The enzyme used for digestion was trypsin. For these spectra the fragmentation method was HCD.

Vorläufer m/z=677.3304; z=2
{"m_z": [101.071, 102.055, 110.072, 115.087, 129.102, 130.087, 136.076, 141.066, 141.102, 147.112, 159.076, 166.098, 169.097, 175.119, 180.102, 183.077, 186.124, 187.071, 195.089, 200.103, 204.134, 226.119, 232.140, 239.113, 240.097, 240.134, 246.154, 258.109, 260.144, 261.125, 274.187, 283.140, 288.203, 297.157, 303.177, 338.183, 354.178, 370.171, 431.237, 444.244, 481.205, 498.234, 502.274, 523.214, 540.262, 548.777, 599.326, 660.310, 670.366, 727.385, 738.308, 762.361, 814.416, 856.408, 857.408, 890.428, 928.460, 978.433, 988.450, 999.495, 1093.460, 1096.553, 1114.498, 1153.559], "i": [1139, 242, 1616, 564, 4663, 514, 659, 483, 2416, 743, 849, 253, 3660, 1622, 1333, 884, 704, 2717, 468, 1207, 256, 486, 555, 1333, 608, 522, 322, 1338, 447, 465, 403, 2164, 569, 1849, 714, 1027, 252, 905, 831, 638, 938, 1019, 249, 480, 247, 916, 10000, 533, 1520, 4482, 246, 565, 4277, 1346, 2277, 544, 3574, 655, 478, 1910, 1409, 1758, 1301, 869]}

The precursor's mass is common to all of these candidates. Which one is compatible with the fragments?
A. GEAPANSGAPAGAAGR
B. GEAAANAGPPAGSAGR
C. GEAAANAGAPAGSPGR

Candidate A: GEAPANSGAPAGAAGR.

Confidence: secure, 99%
Fragment matches: {"102.055": "imm(E)", "141.102": "int(AP-CO)", "159.076": "a2", "169.097": "int(AP)", "175.119": "y1", "187.071": "b2", "200.103": "int(AGA)", "226.119": "int(GAP)", "232.140": "y2", "240.097": "b3-H2O", "240.134": "int(APA)", "258.109": "b3", "283.140": "int(PAN)", "297.157": "int(GAPA)", "303.177": "y3", "354.178": "int(APAN)", "370.171": "int(PANS)", "431.237": "y5", "498.234": "int(PANSGA)", "502.274": "y6", "523.214": "b6-NH3", "540.262": "y13-NH3++", "548.777": "y13++", "599.326": "y7", "670.366": "y8", "727.385": "y9", "738.308": "b9-NH3", "814.416": "y10", "928.460": "y11", "999.495": "y12", "1096.553": "y13"}